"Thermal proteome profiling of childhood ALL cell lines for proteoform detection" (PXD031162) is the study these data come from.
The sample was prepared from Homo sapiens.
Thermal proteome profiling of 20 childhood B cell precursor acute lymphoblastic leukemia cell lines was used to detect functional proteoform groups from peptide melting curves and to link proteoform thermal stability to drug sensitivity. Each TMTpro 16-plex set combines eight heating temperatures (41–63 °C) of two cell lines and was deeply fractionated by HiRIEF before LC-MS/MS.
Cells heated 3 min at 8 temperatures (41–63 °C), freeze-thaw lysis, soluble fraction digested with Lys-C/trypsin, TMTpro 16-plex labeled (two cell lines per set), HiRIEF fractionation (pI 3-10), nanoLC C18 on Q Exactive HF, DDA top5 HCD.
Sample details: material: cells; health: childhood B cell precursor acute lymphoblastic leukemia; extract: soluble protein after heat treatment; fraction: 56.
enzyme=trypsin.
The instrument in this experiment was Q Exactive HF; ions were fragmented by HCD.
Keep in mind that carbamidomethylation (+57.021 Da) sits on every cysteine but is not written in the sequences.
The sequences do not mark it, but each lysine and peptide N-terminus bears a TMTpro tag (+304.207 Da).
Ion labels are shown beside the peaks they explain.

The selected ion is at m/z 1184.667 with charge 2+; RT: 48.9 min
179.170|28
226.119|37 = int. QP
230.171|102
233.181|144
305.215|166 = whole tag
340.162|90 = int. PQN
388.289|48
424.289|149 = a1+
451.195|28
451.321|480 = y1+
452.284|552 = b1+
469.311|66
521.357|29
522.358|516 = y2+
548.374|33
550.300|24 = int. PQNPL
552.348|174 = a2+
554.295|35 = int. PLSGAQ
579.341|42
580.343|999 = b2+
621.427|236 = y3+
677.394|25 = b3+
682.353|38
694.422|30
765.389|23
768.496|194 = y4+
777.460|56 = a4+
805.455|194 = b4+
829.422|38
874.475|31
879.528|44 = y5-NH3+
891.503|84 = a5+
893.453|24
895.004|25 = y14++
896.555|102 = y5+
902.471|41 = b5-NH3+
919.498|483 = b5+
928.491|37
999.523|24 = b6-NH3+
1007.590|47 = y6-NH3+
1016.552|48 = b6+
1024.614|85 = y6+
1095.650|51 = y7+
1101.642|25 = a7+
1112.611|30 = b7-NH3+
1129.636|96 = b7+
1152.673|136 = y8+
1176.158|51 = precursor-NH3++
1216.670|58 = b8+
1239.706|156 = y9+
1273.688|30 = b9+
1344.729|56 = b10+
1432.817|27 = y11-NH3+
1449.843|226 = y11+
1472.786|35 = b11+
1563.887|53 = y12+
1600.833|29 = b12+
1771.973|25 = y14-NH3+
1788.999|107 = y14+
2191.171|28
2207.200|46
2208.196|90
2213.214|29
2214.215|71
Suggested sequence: FQPQNPLSGAQQFVAK
Chance of being right: 99%
Not ruled out: n/a
Modifications: only the fixed ones; Chemical formula: C96[13C]14H172N24[15N]4O29; Bond coverage: 15 of 15; Species: Homo sapiens